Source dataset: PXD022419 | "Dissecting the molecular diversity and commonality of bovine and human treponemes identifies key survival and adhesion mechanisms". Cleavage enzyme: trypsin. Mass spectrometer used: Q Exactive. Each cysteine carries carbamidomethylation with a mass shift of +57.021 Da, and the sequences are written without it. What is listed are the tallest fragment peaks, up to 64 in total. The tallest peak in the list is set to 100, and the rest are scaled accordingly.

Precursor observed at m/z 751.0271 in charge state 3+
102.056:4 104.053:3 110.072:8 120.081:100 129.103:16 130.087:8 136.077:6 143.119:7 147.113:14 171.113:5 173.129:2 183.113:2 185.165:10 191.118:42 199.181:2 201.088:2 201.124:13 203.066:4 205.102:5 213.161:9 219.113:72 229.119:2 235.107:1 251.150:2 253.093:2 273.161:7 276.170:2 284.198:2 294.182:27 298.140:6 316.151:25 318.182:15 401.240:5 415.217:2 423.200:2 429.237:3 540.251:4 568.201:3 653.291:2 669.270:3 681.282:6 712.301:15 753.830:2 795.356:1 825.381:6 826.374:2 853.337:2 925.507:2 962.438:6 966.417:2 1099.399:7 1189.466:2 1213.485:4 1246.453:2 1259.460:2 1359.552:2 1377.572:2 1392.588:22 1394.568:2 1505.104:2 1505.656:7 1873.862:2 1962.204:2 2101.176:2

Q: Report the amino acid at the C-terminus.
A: Lysine, K.

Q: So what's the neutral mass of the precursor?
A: 2250.059 Da; that is (m/z − 1.00728) times 3.

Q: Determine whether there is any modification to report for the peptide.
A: The answer is no.

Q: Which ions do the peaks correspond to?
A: immonium E = 102.056 | immonium M = 104.053 | immonium H = 110.072 | immonium F = 120.081 | y1-H2O = 129.103 | y1-NH3 = 130.087 | internal-AV-CO = 143.119 | y1 = 147.113 | internal-AV = 171.113 | internal-LS-CO = 173.129 | internal-LS-H2O = 183.113 | internal-VL-CO = 185.165 | a2 = 191.118 | internal-LS = 201.124 | internal-SD = 203.066 | internal-VL = 213.161 | b2 = 219.113 | internal-DI = 229.119 | internal-HL = 251.150 | internal-DH = 253.093 | y2-H2O = 276.170 | internal-AVL = 284.198 | y2 = 294.182 | internal-LSD-H2O = 298.140 | internal-LSD = 316.151 | b3 = 318.182 | internal-VLSD = 415.217 | internal-DHLG = 423.200 | internal-LSDI = 429.237 | y4 = 540.251 | y6 = 712.301 | y7 = 825.381 | y8 = 962.438 | y10-NH3 = 1189.466 | y12 = 1392.588 | y13 = 1505.656

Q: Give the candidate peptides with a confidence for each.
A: {"FAVLSDILGEEDHLGDMDFK": 0.99}

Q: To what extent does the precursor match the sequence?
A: We calculate m/z 751.0244, so the error is +3.6 ppm.

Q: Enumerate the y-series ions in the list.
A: y1, y2, y4, y6, y7, y8, y12 and y13.

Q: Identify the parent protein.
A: Polyribonucleotide nucleotidyltransferase (pnp, A0AA87NT67, Treponema medium), residues 473 to 492.